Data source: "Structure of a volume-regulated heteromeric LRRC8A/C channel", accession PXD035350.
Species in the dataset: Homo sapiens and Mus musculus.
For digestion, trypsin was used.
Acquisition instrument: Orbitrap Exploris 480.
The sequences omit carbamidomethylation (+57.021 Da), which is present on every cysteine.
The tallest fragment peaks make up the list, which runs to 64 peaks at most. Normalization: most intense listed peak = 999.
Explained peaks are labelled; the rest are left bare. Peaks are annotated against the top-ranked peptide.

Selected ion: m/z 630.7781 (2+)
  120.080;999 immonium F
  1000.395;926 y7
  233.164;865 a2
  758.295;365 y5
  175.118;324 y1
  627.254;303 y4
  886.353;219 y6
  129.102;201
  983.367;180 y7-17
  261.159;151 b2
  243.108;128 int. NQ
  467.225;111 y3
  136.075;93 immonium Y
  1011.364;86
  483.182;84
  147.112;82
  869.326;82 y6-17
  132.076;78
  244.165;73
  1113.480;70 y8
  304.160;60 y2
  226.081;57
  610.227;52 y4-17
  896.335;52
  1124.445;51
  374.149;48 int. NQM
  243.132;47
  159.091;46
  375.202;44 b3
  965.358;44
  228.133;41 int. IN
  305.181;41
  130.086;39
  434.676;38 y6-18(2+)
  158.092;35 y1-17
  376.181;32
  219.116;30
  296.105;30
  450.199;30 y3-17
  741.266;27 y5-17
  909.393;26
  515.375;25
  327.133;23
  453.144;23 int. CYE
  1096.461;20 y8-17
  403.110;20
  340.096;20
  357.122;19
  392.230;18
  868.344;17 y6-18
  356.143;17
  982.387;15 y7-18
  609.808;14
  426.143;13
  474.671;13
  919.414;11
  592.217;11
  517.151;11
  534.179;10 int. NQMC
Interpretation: FINQMCYER 0.99
Mods: only the fixed ones
Error: -0.8 ppm
Cleavages seen: 8 of 8
Measured neutral mass: 1259.542 Da
Termini: one end was not made by the enzyme
Order taken from the database: none